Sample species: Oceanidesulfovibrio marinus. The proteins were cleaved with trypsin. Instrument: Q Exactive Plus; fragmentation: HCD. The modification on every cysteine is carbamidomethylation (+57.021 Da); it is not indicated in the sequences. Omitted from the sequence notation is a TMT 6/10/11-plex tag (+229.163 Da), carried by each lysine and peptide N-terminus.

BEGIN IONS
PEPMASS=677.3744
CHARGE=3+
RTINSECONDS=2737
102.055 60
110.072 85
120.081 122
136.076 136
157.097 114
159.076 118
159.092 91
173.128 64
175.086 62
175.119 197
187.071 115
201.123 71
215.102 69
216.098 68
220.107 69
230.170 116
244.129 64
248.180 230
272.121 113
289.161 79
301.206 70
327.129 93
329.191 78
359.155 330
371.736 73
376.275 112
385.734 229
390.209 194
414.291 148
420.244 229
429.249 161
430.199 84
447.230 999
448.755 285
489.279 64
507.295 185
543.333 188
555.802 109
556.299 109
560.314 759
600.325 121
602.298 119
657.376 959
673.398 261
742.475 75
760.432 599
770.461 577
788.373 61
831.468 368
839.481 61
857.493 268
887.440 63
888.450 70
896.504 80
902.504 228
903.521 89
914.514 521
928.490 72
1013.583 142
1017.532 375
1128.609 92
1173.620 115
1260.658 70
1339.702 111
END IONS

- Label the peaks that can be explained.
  {"y1": 175.119, "y2": 289.161, "y3": 390.209, "y4": 447.230, "y5": 560.314, "y6": 673.398, "y7": 760.432, "y8": 831.468, "y9": 902.504, "y10": 1017.532, "y12": 1173.620, "y13": 1260.658, "b1": 301.206, "b2": 414.291, "b3": 543.333, "b4": 657.376, "b5": 770.461, "b6": 857.493, "b7": 914.514, "b8": 1013.583, "b9": 1128.609, "b6-H2O": 839.481, "b7-H2O": 896.504, "b12-H2O": 1339.702, "int GV": 157.097, "int AS": 159.076, "int IS-CO": 173.128, "int DA": 187.071, "int IS": 201.123, "int VD": 215.102, "int TN": 216.098, "int SGV": 244.129, "int GVD": 272.121, "int SGVD": 359.155, "Imm-E": 102.055, "intact tag": 230.170}

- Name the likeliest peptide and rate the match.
  AIENISGVDAASILGTNR [high, 99%]

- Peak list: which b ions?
  b1, b2, b3, b4, b5, b6, b7, b8 and b9.

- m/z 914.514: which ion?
  What appears at m/z 914.514 is b7, namely the first 7 residues (AIENISG), charge 1+.

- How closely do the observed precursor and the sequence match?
  m/z calculated: 677.3742. Resulting error: +0.3 ppm.